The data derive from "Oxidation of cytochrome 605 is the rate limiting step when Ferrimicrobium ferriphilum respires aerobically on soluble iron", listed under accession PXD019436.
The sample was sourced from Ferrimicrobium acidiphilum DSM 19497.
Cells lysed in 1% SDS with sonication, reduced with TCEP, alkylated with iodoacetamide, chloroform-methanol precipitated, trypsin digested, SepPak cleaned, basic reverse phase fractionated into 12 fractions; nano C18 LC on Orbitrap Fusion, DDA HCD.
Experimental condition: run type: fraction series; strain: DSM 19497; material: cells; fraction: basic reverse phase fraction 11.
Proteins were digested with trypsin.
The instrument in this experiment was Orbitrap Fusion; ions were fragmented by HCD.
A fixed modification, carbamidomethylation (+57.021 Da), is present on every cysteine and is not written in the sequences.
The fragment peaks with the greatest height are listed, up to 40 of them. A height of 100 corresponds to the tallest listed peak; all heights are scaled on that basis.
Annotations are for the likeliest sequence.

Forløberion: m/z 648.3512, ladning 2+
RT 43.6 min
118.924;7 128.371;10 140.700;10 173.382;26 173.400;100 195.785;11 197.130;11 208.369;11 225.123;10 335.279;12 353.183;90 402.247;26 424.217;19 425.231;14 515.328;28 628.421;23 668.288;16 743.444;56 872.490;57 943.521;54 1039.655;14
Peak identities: 197.130 [a(2)], 225.123 [b(2)], 353.183 [b(3)], 402.247 [y(3)], 424.217 [b(4)], 515.328 [y(4)], 628.421 [y(5)], 668.288 [b(6)], 743.444 [y(6)], 872.490 [y(7)], 943.521 [y(8)]
Suggested sequence: (-17.03)-QLQAEDLLNLR 0.99
Modified residues: cyclisation to pyroglutamate on the N-terminus; Formula: C56H94N16O19; Precursor error: -0.2 ppm; Intensity explained: 64%; Bond coverage: 7 of 10; Taxon: Ferrimicrobium acidiphilum; Order not shown by the fragments: Q1-L2, N9-R11